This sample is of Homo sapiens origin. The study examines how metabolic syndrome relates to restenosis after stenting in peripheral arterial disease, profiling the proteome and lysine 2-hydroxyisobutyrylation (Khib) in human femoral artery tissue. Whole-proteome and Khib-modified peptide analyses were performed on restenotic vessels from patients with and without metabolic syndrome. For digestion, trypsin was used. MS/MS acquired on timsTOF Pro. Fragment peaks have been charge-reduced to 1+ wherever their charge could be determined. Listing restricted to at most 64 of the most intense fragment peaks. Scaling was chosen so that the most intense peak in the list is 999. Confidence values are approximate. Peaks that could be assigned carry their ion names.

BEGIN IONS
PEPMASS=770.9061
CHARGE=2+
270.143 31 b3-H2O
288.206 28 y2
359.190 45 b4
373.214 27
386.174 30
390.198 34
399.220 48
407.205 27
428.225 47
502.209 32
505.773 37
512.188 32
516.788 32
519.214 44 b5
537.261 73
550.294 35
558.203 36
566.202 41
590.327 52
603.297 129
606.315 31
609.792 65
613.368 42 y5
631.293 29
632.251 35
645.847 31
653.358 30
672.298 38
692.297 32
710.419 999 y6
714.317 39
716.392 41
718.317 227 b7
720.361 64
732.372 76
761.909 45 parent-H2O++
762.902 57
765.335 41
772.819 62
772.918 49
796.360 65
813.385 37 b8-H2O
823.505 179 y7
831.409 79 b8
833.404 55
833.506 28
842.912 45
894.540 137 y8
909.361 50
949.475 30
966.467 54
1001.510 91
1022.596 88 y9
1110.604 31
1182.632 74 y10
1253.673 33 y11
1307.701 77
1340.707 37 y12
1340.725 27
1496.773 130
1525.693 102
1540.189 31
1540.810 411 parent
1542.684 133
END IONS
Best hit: VTSAC[Carbamidomethyl]QALPPVELR (90%)
Modified residues: carbamidomethylation on C5 | Elemental formula: C66H113N19O21S | Theoretical neutral mass: 1539.8079 Da | Precursor error: -6.7 ppm | Bonds covered: 9 of 13 | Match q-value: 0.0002